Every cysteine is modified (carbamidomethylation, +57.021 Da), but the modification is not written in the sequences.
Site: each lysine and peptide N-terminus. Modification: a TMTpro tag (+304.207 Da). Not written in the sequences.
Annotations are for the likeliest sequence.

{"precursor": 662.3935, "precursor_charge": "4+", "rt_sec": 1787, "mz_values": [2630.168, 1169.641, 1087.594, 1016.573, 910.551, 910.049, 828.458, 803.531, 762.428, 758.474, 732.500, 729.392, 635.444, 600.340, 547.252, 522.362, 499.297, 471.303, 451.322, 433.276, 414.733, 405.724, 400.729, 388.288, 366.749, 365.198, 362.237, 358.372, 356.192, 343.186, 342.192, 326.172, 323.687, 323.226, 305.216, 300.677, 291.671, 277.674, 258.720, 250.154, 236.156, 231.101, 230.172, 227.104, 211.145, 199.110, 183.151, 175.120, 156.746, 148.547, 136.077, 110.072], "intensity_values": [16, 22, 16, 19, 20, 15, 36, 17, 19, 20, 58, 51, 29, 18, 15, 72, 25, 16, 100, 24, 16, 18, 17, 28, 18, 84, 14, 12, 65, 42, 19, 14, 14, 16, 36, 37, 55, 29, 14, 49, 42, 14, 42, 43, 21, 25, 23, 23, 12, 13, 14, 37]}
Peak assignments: 451.322 y1+, 365.198 b4++, 522.362 y2+, 356.192 b4-H2O++, 732.500 y4+, 291.671 b3-H2O++, 729.392 b4+, 250.154 b2++, 227.104 int PE, 110.072 immonium H, 300.677 b3++, 305.216 tag ion, 828.458 b5+, 635.444 y3+, 199.110 int PE-CO, 499.297 b2+, 183.151 int PL-CO, 211.145 int PL, 910.551 y11++ iso1, 758.474 int PEVK, 600.340 b3+, 405.724 b5-H2O++, 366.749 y4++, 803.531 y5+, 471.303 a2+, 414.733 b5++, 910.049 y11++, 362.237 b1+, 326.172 int EVP
Top hit: GHTEVPEVKEEAPLAK
Conf.: 99%
Other contenders: n/a
Modified residues: only the fixed ones
Share of listed intensity explained: 68%
Cleavages seen: 10 of 15
Measured neutral mass: 2645.545 Da
Order not fixed by the main ion series: P6-E11

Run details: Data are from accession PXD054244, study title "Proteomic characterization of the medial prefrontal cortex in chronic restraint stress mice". This sample is of Mus musculus origin. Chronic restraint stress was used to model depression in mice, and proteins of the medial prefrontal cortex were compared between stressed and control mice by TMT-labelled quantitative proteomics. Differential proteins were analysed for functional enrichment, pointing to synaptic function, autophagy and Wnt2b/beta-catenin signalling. Protein cleavage by trypsin. MS/MS acquired on Orbitrap Fusion Lumos.